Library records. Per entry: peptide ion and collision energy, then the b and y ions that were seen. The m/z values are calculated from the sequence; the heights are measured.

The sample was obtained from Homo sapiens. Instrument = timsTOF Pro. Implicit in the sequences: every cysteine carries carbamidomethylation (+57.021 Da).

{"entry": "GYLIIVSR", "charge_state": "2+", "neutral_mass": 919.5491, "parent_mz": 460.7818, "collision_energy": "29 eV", "peaks": [[334.1761, 73, "b_3"], [474.3035, 67, "y_4"], [587.3875, 66, "y_5"], [659.4127, 70, "b_6"], [700.4716, 100, "y_6"]]}

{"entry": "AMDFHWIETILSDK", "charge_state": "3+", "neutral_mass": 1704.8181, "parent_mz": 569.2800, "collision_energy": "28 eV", "peaks": [[462.2558, 89, "y_4"], [566.2501, 65, "b_9^2+"], [621.3299, 82, "y_10^2+"], [694.8641, 69, "y_11^2+"], [752.3776, 100, "y_12^2+"], [805.4302, 61, "y_7"], [817.8978, 55, "y_13^2+"], [901.4025, 57, "b_7"], [918.5142, 39, "y_8"], [1104.5935, 19, "y_9"], [1131.4928, 34, "b_9"]]}

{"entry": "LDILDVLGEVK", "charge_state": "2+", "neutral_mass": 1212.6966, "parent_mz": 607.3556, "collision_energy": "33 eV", "peaks": [[229.1183, 38, "b_2"], [342.2024, 16, "b_3"], [432.2453, 37, "y_4"], [545.3293, 22, "y_5"], [644.3978, 30, "y_6"], [669.3818, 21, "b_6"], [759.4247, 100, "y_7"], [872.5088, 51, "y_8"], [985.5928, 23, "y_9"], [1100.6198, 25, "y_10"]]}

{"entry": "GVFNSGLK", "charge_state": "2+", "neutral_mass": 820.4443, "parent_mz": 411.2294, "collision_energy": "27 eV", "peaks": [[260.1969, 18, "y_2"], [304.1656, 16, "b_3"], [317.2183, 28, "y_3"], [404.2504, 24, "y_4"], [418.2085, 10, "b_4"], [518.2933, 33, "y_5"], [665.3617, 100, "y_6"]]}

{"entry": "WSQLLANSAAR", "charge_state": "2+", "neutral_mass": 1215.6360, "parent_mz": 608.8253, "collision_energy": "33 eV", "peaks": [[402.1772, 74, "b_3"], [404.2252, 25, "y_4"], [518.2681, 11, "y_5"], [589.3052, 95, "y_6"], [702.3893, 100, "y_7"], [815.4734, 52, "y_8"], [943.5320, 28, "y_9"], [1030.5640, 31, "y_10"]]}

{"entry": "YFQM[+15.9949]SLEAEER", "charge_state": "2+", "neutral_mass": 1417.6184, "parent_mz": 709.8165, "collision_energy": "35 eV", "peaks": [[304.1616, 48, "y_2"], [433.2041, 34, "y_3"], [504.2412, 40, "y_4"], [586.2330, 78, "b_4"], [633.2839, 78, "y_5"], [673.2650, 36, "b_5"], [746.3679, 35, "y_6"], [833.4000, 100, "y_7"], [980.4354, 41, "y_8"], [1108.4939, 25, "y_9"], [1255.5624, 25, "y_10"]]}

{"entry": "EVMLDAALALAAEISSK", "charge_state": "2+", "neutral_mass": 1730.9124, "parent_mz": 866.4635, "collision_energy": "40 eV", "peaks": [[360.1588, 71, "b_3"], [563.3035, 69, "y_5"], [588.2698, 57, "b_5"], [659.3069, 45, "b_6"], [705.3777, 38, "y_7"], [730.3440, 64, "b_7"], [818.4618, 50, "y_8"], [843.4280, 100, "b_8"], [889.4989, 37, "y_9"], [914.4652, 24, "b_9"], [1002.5830, 21, "y_10"], [1073.6201, 32, "y_11"], [1144.6572, 29, "y_12"], [1259.6842, 59, "y_13"], [1372.7682, 48, "y_14"]]}

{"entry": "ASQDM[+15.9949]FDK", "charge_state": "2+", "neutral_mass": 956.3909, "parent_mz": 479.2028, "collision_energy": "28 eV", "peaks": [[409.2082, 100, "y_3"], [549.1973, 49, "b_5"], [556.2436, 64, "y_4"], [671.2705, 81, "y_5"], [799.3291, 41, "y_6"], [886.3611, 59, "y_7"]]}

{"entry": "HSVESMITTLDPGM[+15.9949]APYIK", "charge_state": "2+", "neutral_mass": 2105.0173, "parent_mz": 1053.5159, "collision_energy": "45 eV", "peaks": [[225.0982, 58, "b_2"], [324.1666, 59, "b_3"], [453.2092, 35, "b_4"], [520.3130, 100, "y_4"], [540.2413, 38, "b_5"], [784.3658, 52, "b_7"], [892.4597, 32, "y_8"], [1007.4866, 48, "y_9"], [1120.5707, 23, "y_10"], [1214.5721, 29, "b_11"], [1221.6184, 15, "y_11"], [1322.6660, 40, "y_12"]]}

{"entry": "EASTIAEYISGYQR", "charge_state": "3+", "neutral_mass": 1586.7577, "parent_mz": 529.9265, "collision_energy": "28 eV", "peaks": [[466.2408, 80, "y_3"], [523.2623, 43, "y_4"], [573.2878, 38, "b_6"], [610.2944, 79, "y_5"], [650.8303, 100, "y_11^2+"], [702.3304, 92, "b_7"], [723.3784, 56, "y_6"], [886.4418, 35, "y_7"], [1015.4843, 62, "y_8"]]}

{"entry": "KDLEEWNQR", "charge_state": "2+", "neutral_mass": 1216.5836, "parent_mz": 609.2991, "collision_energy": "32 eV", "peaks": [[303.1775, 90, "y_2"], [603.2997, 61, "y_4"], [732.3423, 52, "y_5"], [861.3849, 11, "y_6"], [974.4690, 58, "y_7"], [1089.4960, 100, "y_8"]]}

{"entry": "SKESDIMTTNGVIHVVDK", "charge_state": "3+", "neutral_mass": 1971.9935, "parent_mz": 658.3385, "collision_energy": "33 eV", "peaks": [[216.1343, 100, "b_2"], [262.1397, 66, "y_2"], [345.1768, 44, "b_3"], [361.2082, 49, "y_3"], [460.2766, 43, "y_4"], [547.2358, 32, "b_5"], [597.3355, 49, "y_5"], [657.3477, 49, "y_12^2+"], [660.3199, 79, "b_6"], [710.4196, 24, "y_6"], [713.8898, 29, "y_13^2+"], [757.3694, 56, "b_14^2+"], [771.4033, 51, "y_14^2+"], [791.3604, 38, "b_7"], [809.4880, 40, "y_7"], [814.9193, 54, "y_15^2+"], [866.5094, 40, "y_8"], [879.4406, 26, "y_16^2+"], [892.4081, 24, "b_8"], [980.5524, 22, "y_9"], [993.4557, 34, "b_9"], [1081.6000, 18, "y_10"], [1107.4987, 24, "b_10"], [1164.5201, 41, "b_11"], [1182.6477, 18, "y_11"], [1426.7722, 5, "y_13"]]}

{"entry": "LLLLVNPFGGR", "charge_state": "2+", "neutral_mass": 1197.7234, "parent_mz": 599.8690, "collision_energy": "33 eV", "peaks": [[227.1754, 30, "b_2"], [289.1619, 17, "y_3"], [340.2595, 53, "b_3"], [436.2303, 15, "y_4"], [453.3435, 22, "b_4"], [533.2831, 60, "y_5"], [647.3260, 58, "y_6"], [746.3944, 100, "y_7"], [859.4785, 43, "y_8"], [972.5625, 40, "y_9"], [1085.6466, 18, "y_10"]]}